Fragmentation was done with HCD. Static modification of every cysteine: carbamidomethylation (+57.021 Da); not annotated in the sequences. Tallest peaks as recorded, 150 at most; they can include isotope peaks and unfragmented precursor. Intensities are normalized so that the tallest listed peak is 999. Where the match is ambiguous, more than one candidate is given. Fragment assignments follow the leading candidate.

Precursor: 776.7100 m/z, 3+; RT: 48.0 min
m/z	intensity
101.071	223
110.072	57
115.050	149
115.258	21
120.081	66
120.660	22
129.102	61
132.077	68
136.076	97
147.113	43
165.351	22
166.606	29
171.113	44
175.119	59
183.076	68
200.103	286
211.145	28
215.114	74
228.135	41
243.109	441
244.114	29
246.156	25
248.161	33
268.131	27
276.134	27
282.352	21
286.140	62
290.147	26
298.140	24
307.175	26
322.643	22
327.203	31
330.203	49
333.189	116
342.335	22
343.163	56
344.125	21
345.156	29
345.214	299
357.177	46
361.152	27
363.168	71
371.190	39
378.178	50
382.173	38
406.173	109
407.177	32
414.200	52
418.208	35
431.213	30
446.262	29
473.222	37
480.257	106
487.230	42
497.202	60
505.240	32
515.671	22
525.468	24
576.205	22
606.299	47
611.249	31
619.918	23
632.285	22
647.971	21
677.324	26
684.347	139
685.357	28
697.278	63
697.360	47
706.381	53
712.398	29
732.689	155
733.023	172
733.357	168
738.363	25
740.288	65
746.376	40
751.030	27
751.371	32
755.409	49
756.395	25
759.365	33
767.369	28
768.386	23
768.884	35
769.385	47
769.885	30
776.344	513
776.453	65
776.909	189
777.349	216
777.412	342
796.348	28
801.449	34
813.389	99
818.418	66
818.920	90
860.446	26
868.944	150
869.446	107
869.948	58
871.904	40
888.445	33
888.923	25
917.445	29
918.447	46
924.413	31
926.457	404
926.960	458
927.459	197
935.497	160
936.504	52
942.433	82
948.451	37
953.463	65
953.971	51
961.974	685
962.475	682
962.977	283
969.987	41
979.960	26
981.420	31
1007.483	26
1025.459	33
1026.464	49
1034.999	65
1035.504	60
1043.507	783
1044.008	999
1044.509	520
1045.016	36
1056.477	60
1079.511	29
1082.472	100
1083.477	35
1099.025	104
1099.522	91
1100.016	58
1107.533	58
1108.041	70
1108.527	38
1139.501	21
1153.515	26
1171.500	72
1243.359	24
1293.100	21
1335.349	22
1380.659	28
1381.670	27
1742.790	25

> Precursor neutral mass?
2327.108 Da, calculated as (m/z − 1.00728) × 3.

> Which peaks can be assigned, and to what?
147.11 y1, 248.16 y2, 345.21 y3, 697.36 y6, 1380.66 y11, 768.88 y12^2, 818.42 y13^2, 868.94 y14^2, 926.46 y15^2, 961.97 y16^2, 1043.51 y17^2, 1107.53 y18^2, 115.05 b1, 243.11 b2, 406.17 b3, 948.45 b8, 129.10 y1-18, 327.20 y3-18, 917.45 y15-18^2, 953.46 y16-17^2, 1035.00 y17-17^2, 1099.03 y18-17^2, 215.11 a2, 378.18 a3, 363.17 int. QYA, 101.07 imm Q, 110.07 imm H, 120.08 imm F, 136.08 imm Y, 244.11 b2 isotope, 407.18 b3 isotope, 769.39 y12^2 isotope, 769.89 y12^2 2nd isotope, 818.92 y13^2 isotope, 869.45 y14^2 isotope, 869.95 y14^2 2nd isotope, 926.96 y15^2 isotope, 927.46 y15^2 2nd isotope, 953.97 y16-17^2 isotope, 962.48 y16^2 isotope, 962.98 y16^2 2nd isotope, 1035.50 y17-17^2 isotope, 1044.01 y17^2 isotope, 1044.51 y17^2 2nd isotope, 1045.02 y17^2 3rd isotope, 1099.52 y18-17^2 isotope, 1100.02 y18-17^2 2nd isotope, 1108.04 y18^2 isotope, 1381.67 y11 isotope

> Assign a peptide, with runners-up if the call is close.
{"[+43.0058]-AQYADTVRPEFYFNTHPTK": "99%"}

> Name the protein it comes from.
Collagen alpha-3(VI) chain (COL6A3, P12111), residues 487 to 505.

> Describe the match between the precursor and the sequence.
Calculation gives m/z 776.7063, hence an error of +4.8 ppm.

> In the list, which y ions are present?
y1, y2, y3, y6, y11, y12, y13, y14, y15, y16, y17 and y18.